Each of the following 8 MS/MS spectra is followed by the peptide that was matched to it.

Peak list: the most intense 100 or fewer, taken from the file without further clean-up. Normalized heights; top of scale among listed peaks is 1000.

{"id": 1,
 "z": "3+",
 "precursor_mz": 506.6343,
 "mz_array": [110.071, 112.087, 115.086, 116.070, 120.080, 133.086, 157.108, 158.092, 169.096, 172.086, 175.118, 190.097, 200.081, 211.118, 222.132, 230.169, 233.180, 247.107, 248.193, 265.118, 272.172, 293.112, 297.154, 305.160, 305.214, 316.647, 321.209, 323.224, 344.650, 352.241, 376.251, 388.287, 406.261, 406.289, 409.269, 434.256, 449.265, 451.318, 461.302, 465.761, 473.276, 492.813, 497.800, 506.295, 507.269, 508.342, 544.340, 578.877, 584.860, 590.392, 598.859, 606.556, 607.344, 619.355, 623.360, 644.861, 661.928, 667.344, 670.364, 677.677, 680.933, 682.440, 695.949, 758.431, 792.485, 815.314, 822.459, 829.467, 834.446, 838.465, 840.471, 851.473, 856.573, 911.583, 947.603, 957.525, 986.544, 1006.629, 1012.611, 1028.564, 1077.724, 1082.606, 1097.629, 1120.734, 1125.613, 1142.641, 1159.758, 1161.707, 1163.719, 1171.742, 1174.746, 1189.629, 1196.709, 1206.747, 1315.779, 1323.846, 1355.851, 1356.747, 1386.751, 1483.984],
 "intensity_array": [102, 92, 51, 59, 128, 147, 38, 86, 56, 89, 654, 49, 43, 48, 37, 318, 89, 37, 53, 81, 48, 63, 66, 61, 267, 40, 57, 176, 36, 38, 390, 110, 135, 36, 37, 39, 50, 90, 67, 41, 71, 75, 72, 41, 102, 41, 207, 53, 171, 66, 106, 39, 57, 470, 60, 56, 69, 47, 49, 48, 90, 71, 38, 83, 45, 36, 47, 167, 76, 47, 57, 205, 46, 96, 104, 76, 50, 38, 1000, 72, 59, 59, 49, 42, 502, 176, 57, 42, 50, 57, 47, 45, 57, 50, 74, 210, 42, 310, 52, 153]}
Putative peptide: (+304.21)-APAQARPTVFR
Probability: 0.99
Order not shown by the fragments: P2-A3, Q4-R6, P7-T8
Marked peaks: [(175.118, "y1"), (1125.613, "y10-NH3"), (619.355, "y5"), (376.251, "b1"), (305.214, "cleaved tag"), (544.340, "b3"), (1142.641, "y10"), (829.467, "y7-NH3"), (120.080, "immonium F"), (598.859, "b9 2+"), (112.087, "immonium R-NH3"), (158.092, "y1-NH3"), (758.431, "y6-NH3"), (957.525, "y8-NH3"), (1028.564, "y9-NH3"), (297.154, "int PAQ"), (305.160, "y2-NH3"), (1196.709, "b9"), (1097.629, "b8"), (157.108, "y1-H2O")]

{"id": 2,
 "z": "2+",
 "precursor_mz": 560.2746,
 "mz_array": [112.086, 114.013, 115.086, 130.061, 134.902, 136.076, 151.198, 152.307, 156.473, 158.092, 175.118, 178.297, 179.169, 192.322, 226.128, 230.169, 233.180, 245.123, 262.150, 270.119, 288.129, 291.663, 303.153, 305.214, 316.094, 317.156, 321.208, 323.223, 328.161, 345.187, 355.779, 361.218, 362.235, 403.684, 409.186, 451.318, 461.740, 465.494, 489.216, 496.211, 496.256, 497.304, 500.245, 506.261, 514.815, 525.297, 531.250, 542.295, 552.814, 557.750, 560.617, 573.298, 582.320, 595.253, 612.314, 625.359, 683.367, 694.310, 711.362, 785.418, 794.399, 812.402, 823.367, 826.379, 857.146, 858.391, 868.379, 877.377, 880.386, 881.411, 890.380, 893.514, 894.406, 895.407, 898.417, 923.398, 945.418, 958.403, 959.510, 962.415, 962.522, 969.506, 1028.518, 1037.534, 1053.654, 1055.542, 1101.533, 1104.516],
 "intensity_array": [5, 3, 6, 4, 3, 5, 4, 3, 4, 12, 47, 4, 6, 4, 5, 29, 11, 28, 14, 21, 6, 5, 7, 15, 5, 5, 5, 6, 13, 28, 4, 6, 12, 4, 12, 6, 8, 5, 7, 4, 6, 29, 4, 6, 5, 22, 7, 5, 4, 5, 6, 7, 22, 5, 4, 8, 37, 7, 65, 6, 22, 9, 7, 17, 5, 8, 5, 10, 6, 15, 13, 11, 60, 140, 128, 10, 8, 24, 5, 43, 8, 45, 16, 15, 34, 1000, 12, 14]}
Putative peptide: (+304.21)-GYGEM(+15.99)SR
Probability: 0.90
Order not shown by the fragments: none
Marked peaks: [(711.362, "b4"), (175.118, "y1"), (683.367, "a4"), (497.304, "a2"), (345.187, "y3-CH4SO"), (245.123, "y2-NH3"), (582.320, "b3"), (794.399, "b5-CH4SO"), (525.297, "b2"), (305.214, "cleaved tag"), (262.150, "y2"), (409.186, "y3"), (158.092, "y1-NH3"), (362.235, "b1"), (858.391, "b5"), (531.250, "y5-CH4SO"), (694.310, "y6-CH4SO"), (136.076, "immonium Y"), (112.086, "immonium R-NH3"), (595.253, "y5")]

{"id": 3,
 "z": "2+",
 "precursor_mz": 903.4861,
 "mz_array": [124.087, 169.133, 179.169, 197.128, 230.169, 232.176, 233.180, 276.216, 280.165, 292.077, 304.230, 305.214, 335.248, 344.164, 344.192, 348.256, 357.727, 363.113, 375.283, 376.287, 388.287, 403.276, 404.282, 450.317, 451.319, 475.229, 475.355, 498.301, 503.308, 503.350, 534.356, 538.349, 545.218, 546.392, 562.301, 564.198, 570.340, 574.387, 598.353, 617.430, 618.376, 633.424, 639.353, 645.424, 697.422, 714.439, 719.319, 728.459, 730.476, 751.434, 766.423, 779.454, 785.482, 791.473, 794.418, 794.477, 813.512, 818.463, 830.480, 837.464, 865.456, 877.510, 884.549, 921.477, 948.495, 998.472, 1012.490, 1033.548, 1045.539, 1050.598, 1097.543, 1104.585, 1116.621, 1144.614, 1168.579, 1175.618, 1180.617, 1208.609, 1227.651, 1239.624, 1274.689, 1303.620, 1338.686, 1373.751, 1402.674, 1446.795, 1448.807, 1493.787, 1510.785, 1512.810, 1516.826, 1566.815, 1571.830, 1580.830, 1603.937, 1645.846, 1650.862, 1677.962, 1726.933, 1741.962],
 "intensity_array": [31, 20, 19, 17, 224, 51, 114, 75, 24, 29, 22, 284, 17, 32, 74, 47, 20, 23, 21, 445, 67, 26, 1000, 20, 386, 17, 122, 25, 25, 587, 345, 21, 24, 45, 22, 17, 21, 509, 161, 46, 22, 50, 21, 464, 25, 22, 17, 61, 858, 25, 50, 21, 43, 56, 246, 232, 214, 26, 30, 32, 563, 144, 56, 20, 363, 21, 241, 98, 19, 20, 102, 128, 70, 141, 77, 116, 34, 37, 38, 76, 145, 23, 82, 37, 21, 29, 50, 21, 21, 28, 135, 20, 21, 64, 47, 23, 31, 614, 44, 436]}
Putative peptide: [+304.2071]-VVAAC[+45.9877]AM[+15.9949]PVM[+15.9949]K[+304.2071]
Probability: 0.90
Marked peaks: [(404.282, "b1"), (730.476, "y4-CH4SO"), (503.350, "b2"), (865.456, "b6"), (574.387, "b3"), (645.424, "b4"), (376.287, "a1"), (451.319, "y1"), (948.495, "b7-CH4SO"), (534.356, "y2-CH4SO"), (305.214, "cleaved tag"), (794.418, "b5"), (1012.490, "b7"), (794.477, "y4"), (598.353, "y2"), (877.510, "y5-CH4SO"), (1144.614, "b9-CH4SO"), (475.355, "a2"), (1097.543, "y7-CH4SO"), (1338.686, "y10-CH4SO"), (1168.579, "y8-CH4SO"), (1239.624, "y9-CH4SO"), (633.424, "y3-CH4SO"), (766.423, "a5"), (617.430, "a4"), (546.392, "a3"), (1208.609, "b9"), (1180.617, "a9"), (344.164, "int M[+15.9949]PV"), (837.464, "a6"), (292.077, "int AAC[+45.9877]"), (697.422, "y3"), (1303.620, "y9"), (363.113, "int AAC[+45.9877]A"), (1402.674, "y10"), (169.133, "int PV-CO"), (197.128, "int PV")]

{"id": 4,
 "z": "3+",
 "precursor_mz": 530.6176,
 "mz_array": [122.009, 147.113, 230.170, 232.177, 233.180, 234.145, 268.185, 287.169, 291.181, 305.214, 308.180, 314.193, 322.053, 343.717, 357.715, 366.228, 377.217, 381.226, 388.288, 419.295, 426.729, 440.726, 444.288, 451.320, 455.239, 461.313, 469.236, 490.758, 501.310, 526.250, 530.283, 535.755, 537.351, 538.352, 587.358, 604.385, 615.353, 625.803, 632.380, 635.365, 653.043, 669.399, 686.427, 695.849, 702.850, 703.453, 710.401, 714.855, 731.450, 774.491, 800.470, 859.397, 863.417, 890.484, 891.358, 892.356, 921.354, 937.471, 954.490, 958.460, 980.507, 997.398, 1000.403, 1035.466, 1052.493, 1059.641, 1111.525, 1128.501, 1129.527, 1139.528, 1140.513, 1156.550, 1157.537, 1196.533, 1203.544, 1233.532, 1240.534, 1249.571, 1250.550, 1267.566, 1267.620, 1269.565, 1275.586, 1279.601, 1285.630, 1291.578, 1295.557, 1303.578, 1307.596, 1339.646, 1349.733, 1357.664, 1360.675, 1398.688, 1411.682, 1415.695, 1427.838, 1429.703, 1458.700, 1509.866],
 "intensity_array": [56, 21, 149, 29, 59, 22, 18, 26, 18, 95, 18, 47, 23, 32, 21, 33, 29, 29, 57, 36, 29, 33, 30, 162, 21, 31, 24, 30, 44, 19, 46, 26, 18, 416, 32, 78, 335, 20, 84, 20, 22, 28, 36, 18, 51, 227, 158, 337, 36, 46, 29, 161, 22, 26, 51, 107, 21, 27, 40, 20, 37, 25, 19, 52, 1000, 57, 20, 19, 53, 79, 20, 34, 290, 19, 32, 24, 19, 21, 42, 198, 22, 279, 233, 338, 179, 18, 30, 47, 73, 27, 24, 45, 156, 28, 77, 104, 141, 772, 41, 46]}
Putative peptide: [+304.2071]-RGNVC[+45.9877]GDSK[+304.2071]
Probability: 0.90
Marked peaks: [(1052.493, "b7"), (538.352, "y2"), (615.353, "b3-NH3"), (703.453, "a4"), (451.320, "y1"), (859.397, "y5"), (710.401, "y4"), (305.214, "cleaved tag"), (632.380, "b3"), (1139.528, "b8"), (604.385, "a3"), (1129.527, "y8"), (1035.466, "b7-NH3"), (501.310, "b2-NH3"), (731.450, "b4"), (440.726, "b5 2+"), (366.228, "b4 2+"), (461.313, "b1"), (937.471, "b6"), (469.236, "b6 2+"), (322.053, "int C[+45.9877]GD"), (863.417, "b5-NH3"), (357.715, "b4-NH3 2+"), (958.460, "y6"), (635.365, "y3-H2O"), (1111.525, "y8-H2O"), (308.180, "b3-NH3 2+")]

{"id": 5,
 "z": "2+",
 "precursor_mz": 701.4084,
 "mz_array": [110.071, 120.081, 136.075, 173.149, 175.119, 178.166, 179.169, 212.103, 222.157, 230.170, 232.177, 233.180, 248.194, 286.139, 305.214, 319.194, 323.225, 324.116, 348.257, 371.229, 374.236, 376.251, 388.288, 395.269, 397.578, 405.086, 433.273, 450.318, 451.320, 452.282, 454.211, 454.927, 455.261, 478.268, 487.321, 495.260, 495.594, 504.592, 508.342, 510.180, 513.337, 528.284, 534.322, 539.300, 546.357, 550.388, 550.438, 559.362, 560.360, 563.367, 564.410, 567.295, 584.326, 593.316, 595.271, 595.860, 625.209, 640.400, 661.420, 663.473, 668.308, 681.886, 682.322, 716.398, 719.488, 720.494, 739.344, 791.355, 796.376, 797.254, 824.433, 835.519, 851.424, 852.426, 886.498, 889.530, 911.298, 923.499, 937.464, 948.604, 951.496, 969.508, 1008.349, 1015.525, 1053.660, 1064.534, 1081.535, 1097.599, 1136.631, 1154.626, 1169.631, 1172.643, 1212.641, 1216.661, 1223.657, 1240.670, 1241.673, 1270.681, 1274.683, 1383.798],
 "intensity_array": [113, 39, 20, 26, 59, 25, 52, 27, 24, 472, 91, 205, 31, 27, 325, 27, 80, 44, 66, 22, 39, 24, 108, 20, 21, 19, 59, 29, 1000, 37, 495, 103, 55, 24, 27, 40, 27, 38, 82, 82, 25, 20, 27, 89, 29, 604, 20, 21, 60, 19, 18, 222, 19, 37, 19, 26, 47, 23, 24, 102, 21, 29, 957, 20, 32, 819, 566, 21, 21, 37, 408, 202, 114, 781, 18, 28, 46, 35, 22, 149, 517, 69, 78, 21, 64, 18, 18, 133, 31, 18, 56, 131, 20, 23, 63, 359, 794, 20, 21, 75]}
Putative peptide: [+304.2071]-C[+45.9877]LDGIVK[+304.2071]
Probability: 0.90
Marked peaks: [(451.320, "y1"), (682.322, "b3"), (720.494, "y4"), (852.426, "b5"), (550.388, "y2"), (739.344, "b4"), (951.496, "b6"), (454.211, "b1"), (824.433, "a5"), (305.214, "cleaved tag"), (567.295, "b2"), (835.519, "y5"), (948.604, "y6"), (663.473, "y3"), (539.300, "a2"), (923.499, "a6"), (286.139, "int LDG")]

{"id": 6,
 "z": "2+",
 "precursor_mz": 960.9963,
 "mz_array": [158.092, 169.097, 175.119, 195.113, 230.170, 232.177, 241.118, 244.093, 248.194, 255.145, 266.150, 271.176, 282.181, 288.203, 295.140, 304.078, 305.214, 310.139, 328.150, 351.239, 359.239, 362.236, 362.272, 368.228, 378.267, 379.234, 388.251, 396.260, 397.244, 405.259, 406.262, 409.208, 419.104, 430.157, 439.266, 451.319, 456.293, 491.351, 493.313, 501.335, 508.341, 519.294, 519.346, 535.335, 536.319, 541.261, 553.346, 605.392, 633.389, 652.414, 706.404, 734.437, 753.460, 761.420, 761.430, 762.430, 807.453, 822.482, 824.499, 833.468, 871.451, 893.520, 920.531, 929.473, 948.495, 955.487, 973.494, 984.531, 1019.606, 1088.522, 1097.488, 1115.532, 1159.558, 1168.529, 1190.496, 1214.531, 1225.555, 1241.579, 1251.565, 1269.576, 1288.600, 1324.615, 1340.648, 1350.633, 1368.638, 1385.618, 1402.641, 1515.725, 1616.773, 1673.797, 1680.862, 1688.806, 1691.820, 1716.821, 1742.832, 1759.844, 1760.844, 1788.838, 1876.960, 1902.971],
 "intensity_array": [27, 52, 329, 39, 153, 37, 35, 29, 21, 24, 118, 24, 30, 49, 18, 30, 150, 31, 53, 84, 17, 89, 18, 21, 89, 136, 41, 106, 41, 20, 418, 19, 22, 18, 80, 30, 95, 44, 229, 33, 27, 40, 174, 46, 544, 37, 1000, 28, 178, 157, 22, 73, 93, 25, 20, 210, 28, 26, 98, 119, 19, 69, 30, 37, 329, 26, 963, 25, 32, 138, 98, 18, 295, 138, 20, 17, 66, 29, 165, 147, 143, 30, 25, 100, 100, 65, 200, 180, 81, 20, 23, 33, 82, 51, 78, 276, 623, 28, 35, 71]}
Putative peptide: [+304.2071]-TLNEADC[+45.9877]ATVPPAIR
Probability: 0.90
Marked peaks: [(553.346, "y5"), (973.494, "y9"), (536.319, "y5-NH3"), (406.262, "b1"), (175.119, "y1"), (948.495, "b6"), (1159.558, "y11"), (762.430, "b4"), (1402.641, "y13"), (1515.725, "y14"), (633.389, "b3"), (519.346, "b2"), (1251.565, "b9-H2O"), (652.414, "y6"), (305.214, "cleaved tag"), (1269.576, "b9"), (1288.600, "y12"), (1168.529, "b8"), (1088.522, "y10"), (379.234, "int PPAI"), (833.468, "b5"), (266.150, "int PPA"), (1368.638, "b10"), (1350.633, "b10-H2O"), (824.499, "y8"), (1097.488, "b7"), (456.293, "y4"), (753.460, "y7"), (378.267, "a1"), (1616.773, "b13-NH3"), (439.266, "y4-NH3"), (734.437, "a4"), (1385.618, "y13-NH3"), (169.097, "int PA"), (288.203, "y2"), (491.351, "a2"), (195.113, "int PP"), (501.335, "b2-H2O"), (282.181, "int PAI"), (1241.579, "a9"), (244.093, "int NE"), (605.392, "a3"), (158.092, "y1-NH3"), (955.487, "y9-H2O"), (1340.648, "a10"), (271.176, "y2-NH3"), (368.228, "y7-H2O 2+"), (430.157, "int NEAD"), (359.239, "y3")]

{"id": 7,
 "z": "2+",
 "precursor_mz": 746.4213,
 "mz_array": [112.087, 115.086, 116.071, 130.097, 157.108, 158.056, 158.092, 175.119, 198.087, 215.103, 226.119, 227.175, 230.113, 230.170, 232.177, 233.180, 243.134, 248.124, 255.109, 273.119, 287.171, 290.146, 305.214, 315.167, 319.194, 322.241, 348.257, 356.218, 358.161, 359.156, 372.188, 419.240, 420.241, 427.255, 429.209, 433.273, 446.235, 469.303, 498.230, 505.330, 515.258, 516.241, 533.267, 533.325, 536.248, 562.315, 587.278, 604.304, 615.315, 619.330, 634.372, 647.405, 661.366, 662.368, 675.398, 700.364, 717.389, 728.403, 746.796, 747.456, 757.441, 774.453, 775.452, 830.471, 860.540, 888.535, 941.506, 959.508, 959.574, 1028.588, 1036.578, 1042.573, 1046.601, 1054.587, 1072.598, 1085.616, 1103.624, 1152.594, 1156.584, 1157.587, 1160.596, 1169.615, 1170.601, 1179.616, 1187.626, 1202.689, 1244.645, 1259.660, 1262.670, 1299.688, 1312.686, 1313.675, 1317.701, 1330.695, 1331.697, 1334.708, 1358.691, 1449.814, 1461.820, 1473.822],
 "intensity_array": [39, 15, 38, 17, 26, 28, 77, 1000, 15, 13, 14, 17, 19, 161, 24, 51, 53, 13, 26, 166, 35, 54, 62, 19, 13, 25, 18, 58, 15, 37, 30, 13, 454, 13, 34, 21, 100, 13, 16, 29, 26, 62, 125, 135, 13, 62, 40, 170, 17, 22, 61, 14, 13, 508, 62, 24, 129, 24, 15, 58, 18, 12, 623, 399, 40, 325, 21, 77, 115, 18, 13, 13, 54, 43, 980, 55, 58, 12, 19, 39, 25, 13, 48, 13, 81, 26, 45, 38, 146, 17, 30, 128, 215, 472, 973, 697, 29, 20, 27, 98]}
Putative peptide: (+304.21)-DLELLASGVDR
Probability: 0.99
Order not shown by the fragments: none
Marked peaks: [(175.119, "y1"), (1072.598, "y10"), (775.452, "b4"), (662.368, "b3"), (420.241, "b1"), (830.471, "y8"), (888.535, "b5"), (604.304, "y6"), (273.119, "y2-NH3"), (533.325, "b2"), (717.389, "y7"), (533.267, "y5"), (959.574, "b6"), (446.235, "y4"), (959.508, "y9"), (158.092, "y1-NH3"), (305.214, "cleaved tag"), (516.241, "y5-NH3"), (634.372, "a3"), (1103.624, "b8"), (356.218, "int LEL"), (747.456, "a4"), (1085.616, "b8-H2O"), (290.146, "y2"), (1046.601, "b7"), (243.134, "int LE"), (1054.587, "y10-H2O"), (587.278, "y6-NH3"), (860.540, "a5"), (112.087, "immonium R-NH3"), (359.156, "int SGVD"), (429.209, "y4-NH3"), (372.188, "y3-NH3"), (505.330, "a2"), (1202.689, "b9"), (515.258, "y5-H2O"), (157.108, "y1-H2O"), (700.364, "y7-NH3"), (941.506, "y9-H2O"), (315.167, "int ASGV"), (1028.588, "b7-H2O"), (757.441, "b4-H2O"), (227.175, "int LL"), (427.255, "int ELLA"), (469.303, "int LELL"), (215.103, "int VD")]

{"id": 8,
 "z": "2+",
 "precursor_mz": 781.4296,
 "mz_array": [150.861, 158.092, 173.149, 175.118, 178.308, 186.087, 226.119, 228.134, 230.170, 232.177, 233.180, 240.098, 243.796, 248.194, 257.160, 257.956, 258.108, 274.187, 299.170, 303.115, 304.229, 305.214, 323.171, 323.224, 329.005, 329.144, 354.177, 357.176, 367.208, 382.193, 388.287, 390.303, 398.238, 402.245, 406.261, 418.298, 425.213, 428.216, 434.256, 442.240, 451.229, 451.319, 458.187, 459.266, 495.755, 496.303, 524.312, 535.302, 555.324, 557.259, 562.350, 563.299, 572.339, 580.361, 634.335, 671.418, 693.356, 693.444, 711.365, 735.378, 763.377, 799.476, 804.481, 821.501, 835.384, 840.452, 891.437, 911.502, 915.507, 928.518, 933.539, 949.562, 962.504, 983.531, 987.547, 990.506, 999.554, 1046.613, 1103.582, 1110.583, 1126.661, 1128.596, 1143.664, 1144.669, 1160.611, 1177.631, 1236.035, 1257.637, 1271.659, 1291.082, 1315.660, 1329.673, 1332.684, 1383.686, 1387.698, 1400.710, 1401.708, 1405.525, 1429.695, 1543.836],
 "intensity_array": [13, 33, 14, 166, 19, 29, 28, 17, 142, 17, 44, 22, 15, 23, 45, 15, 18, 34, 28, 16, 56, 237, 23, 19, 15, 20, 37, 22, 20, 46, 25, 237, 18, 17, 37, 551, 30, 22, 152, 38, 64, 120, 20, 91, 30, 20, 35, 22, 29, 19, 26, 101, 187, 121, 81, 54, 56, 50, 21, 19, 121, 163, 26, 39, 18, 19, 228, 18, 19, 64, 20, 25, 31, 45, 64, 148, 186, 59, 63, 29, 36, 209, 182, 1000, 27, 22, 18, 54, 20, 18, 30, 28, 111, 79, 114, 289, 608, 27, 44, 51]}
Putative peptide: (+304.21)-EEAEQVIGQVR
Probability: 0.99
Order not shown by the fragments: none
Marked peaks: [(305.214, "cleaved tag"), (891.437, "b5"), (1128.596, "y10"), (999.554, "y9"), (175.118, "y1"), (799.476, "y7"), (434.256, "b1"), (990.506, "b6"), (763.377, "b4"), (563.299, "b2"), (459.266, "y4"), (634.335, "b3"), (928.518, "y8"), (1103.582, "b7"), (671.418, "y6"), (257.160, "y2-NH3"), (442.240, "y4-NH3"), (406.261, "a1"), (274.187, "y2"), (158.092, "y1-NH3"), (962.504, "a6"), (555.324, "y5-NH3"), (1110.583, "y10-H2O"), (299.170, "int IGQ"), (1160.611, "b8"), (535.302, "a2"), (357.176, "int EQV"), (428.216, "int AEQV"), (329.144, "int AEQ"), (458.187, "int EAEQ"), (735.378, "a4"), (398.238, "int QVIG"), (402.245, "y3")]

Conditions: The sample is from Mus musculus. Protease used: trypsin. The instrument in this experiment was Orbitrap Fusion Lumos.